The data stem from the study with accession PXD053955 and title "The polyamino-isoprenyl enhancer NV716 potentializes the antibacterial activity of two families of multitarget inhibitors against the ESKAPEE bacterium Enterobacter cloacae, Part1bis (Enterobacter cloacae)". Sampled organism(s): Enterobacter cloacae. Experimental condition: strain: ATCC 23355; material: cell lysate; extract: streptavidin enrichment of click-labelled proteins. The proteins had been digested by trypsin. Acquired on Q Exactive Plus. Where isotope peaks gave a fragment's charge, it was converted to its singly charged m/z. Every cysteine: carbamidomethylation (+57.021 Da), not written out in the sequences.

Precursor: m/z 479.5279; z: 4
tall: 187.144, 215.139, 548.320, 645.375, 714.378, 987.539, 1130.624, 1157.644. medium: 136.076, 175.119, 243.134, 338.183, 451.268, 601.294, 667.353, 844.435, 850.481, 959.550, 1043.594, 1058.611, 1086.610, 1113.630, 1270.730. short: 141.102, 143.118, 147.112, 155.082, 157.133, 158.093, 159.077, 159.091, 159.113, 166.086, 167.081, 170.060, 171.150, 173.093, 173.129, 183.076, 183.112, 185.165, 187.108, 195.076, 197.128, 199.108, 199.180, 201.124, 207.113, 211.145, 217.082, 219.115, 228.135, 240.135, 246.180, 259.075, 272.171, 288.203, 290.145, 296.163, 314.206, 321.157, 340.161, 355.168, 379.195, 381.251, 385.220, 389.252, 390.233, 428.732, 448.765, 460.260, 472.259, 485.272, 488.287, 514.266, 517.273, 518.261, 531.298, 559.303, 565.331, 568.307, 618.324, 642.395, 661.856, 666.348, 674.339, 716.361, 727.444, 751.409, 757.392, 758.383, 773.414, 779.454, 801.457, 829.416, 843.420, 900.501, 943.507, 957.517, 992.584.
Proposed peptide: TLVKN[+0.9840]GHVHVALPPLYR, probability 90%
Chemical formula: C89H143N25O22; Calculated mass: 1914.0840 Da; Cleavages seen: 12 of 16; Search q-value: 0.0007; Observed mass: 1914.082 Da; Order not shown by the fragments: T1-L2, K4-H7
What each peak is: 548.320 y4, 645.375 y5, 1157.644 b11, 987.539 b9, 215.139 b2, 187.144 a2, 175.119 y1, 959.550 a9, 1086.610 b10, 850.481 b8, 1058.611 a10, 136.076 Y immonium, 451.268 y3, 1270.730 b12, 338.183 y2, 197.128 b2-H2O, 531.298 y4-NH3, 381.251 int(VALP), 751.409 b7, 158.093 y1-NH3, 801.457 y14(2+), 485.272 b9-H2O(2+), 321.157 y2-NH3, 314.206 b3, 211.145 int(LP)